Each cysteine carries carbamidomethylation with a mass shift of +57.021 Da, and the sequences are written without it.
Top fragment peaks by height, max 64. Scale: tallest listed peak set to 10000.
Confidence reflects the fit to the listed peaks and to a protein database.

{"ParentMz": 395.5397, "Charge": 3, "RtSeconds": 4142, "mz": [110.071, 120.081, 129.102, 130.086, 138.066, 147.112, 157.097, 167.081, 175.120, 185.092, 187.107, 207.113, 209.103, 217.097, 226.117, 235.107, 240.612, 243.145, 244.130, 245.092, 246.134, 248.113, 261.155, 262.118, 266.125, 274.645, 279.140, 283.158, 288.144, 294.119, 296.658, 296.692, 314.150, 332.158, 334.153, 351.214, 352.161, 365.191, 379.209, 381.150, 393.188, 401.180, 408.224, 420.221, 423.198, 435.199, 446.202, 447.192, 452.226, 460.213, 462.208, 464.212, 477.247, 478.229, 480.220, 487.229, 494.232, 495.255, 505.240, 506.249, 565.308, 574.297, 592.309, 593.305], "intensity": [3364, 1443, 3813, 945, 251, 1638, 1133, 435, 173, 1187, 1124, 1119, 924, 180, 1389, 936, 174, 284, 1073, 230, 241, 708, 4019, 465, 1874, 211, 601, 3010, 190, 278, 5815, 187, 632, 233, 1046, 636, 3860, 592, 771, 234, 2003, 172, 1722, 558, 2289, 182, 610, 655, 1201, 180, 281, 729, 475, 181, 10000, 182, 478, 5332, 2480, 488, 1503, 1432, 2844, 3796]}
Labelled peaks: imm H at 110.071 | imm F at 120.081 | y1-H2O at 129.102 | y1-NH3 at 130.086 | y1 at 147.112 | int(PS-CO) at 157.097 | int(PS-H2O) at 167.081 | int(PS) at 185.092 | a2 at 187.107 | int(SF-CO) at 207.113 | int(HA) at 209.103 | int(SF-H2O) at 217.097 | int(SF) at 235.107 | b5++ at 240.612 | y2-H2O at 243.145 | y2-NH3 at 244.130 | y2 at 261.155 | int(FN) at 262.118 | int(HAG) at 266.125 | y5-NH3++ at 288.144 | y5++ at 296.658 | int(PSF-H2O) at 314.150 | int(PSF) at 332.158 | b3-H2O at 334.153 | b3 at 352.161 | int(VHAG) at 365.191 | int(HAGL) at 379.209 | y3 at 408.224 | b4 at 423.198 | int(PSFN) at 446.202 | a5 at 452.226 | b5-H2O at 462.208 | y4-H2O at 477.247 | y4-NH3 at 478.229 | b5 at 480.220 | y4 at 495.255 | a6 at 565.308 | y5-H2O at 574.297 | y5 at 592.309 | b6 at 593.305
Leading candidate: DVHAGLPSFNK
Match confidence: secure
Mods: none
Elemental formula: C53H81N15O16
Calculated monoisotopic mass: 1183.5986 Da
Precursor mass error: -1.1 ppm
Precursor neutral mass: 1183.597 Da
Residues whose order the peaks leave open: D1-H3

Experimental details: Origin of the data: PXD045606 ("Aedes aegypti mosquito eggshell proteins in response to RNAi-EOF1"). The sample analysed here came from Aedes aegypti aegypti. Sample details: material: eggshell from mature ovarian follicles; extract: 6 M guanidine hydrochloride extraction, gel band; time: 4 days after blood meal. Cleavage enzyme: trypsin. Instrument of acquisition: Q Exactive Plus.